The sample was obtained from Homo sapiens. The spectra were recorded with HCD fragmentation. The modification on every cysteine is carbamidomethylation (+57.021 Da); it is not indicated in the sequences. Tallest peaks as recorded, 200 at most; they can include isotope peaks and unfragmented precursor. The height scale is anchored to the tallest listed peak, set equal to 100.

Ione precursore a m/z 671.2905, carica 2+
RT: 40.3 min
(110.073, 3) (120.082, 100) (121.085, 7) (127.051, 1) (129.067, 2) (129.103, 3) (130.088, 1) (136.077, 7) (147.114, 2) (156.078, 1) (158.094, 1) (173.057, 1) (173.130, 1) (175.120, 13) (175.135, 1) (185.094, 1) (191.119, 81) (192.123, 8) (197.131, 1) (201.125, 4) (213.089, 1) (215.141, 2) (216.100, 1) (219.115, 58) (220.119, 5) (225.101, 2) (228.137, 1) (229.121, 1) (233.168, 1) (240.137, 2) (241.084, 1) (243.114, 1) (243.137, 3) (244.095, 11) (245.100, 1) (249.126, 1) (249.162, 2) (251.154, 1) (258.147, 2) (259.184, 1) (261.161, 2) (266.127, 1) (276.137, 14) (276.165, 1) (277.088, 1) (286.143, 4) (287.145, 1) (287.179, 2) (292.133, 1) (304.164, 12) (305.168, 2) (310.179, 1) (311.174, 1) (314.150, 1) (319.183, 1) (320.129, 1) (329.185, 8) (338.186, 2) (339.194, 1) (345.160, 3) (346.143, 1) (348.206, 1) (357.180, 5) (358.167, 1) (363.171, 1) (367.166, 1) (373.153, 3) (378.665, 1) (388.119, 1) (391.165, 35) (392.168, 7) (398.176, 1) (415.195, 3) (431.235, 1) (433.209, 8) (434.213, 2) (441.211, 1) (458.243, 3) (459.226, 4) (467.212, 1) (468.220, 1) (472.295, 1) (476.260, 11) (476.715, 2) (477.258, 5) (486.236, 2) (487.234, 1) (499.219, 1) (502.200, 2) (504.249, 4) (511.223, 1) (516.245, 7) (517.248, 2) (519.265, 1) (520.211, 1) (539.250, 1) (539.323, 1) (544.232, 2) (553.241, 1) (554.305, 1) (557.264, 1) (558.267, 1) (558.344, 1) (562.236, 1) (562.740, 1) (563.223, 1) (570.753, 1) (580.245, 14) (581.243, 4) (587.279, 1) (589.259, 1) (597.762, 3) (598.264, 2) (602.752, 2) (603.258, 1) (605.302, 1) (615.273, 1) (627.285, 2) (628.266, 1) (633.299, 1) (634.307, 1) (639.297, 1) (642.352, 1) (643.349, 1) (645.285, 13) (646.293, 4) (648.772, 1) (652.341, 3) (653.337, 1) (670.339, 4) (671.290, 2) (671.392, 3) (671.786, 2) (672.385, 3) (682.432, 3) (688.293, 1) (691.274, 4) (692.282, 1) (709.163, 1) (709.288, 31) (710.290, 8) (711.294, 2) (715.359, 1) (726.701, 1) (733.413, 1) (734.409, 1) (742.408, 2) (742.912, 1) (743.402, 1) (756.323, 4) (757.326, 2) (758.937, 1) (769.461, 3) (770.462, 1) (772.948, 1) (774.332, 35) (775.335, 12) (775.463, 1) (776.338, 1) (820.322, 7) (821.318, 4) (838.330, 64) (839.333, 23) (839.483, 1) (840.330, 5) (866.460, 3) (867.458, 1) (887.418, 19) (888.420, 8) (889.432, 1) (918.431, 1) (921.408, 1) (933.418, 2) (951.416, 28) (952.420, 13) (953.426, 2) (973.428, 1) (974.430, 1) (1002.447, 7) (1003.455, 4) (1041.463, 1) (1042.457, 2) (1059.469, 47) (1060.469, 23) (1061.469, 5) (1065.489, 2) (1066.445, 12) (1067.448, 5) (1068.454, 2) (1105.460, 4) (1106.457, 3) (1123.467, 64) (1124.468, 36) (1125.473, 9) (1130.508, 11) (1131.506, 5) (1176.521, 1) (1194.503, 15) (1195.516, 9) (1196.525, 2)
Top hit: FAGDIEEM(ox)EER (prob. 0.99)
Elemental formula: C55H84N14O23S | Calculated monoisotopic mass: 1340.5554 Da | Mass error: +8.2 ppm | Share of listed intensity explained: 86% | Neutral mass: 1340.566 Da
Peak labels:
| m/z | ion |
|---|---|
| 120.082 | imm(F) |
| 191.119 | a2 |
| 838.330 | y6 |
| 1123.467 | y9 |
| 219.115 | b2 |
| 1059.469 | y9-64 |
| 1124.468 | y9+i |
| 391.165 | b4 |
| 774.332 | y6-64 |
| 709.288 | y5 |
| 951.416 | y7 |
| 839.333 | y6+i |
| 1060.469 | y9-64+i |
| 887.418 | y7-64 |
| 1194.503 | y10 |
| 580.245 | y4 |
| 276.137 | b3 |
| 645.285 | y5-64 |
| 175.120 | y1 |
| 952.420 | y7+i |
| 304.164 | y2 |
| 775.335 | y6-64+i |
| 1066.445 | y8 |
| 1130.508 | y10-64 |
| 244.095 | int AGD |
| 1125.473 | y9+2i |
| 1195.516 | y10+i |
| 710.290 | y5+i |
| 888.420 | y7-64+i |
| 192.123 | a2+i |
| 433.209 | y3 |
| 1002.447 | y8-64 |
| 392.168 | b4+i |
| 121.085 | imm(F)+i |
| 820.322 | y6-18 |
| 516.245 | y4-64 |
| 220.119 | b2+i |
| 840.330 | y6+2i |
| 357.180 | int AGDI |
| 1067.448 | y8+i |
| 1061.469 | y9-64+2i |
| 1131.506 | y10-64+i |
| 504.249 | b5 |
| 691.274 | y5-18 |
| 201.125 | int DI-28 |
| 286.143 | int GDI |
| 1003.455 | y8-64+i |
| 1105.460 | y9-18 |
| 646.293 | y5-64+i |
| 581.243 | y4+i |
| 821.318 | y6-18+i |
| 1106.457 | y9-18+i |
| 243.137 | int IE |
| 373.153 | b4-18 |
| 415.195 | y3-18 |
| 597.762 | y10^2 |
| 711.294 | y5+2i |
| 598.264 | y10^2+i |
| 517.248 | y4-64+i |
| 215.141 | int IE-28 |
| 486.236 | b5-18 |
| 953.426 | y7+2i |
| 305.168 | y2+i |
| 434.213 | y3+i |
| 129.067 | int AG |
| 671.786 | precursor^2+i |
| 671.290 | precursor^2 |
| 1196.525 | y10+2i |
| 1068.454 | y8+2i |
| 229.121 | int DI |
| 562.236 | y9^2 |
| 605.302 | a6 |
| 562.740 | y9^2+i |
| 776.338 | y6-64+2i |
| 173.057 | int GD |
| 346.143 | y5-18^2 |
| 287.145 | int GDI+i |
| 633.299 | b6 |
| 158.094 | y1-17 |
| 358.167 | int DIE |
| 245.100 | int AGD+i |
| 363.171 | a4 |
| 692.282 | y5-18+i |
| 634.307 | b6+i |
| 563.223 | y4-17 |
| 277.088 | int EM(ox) |
| 487.234 | b5-18+i |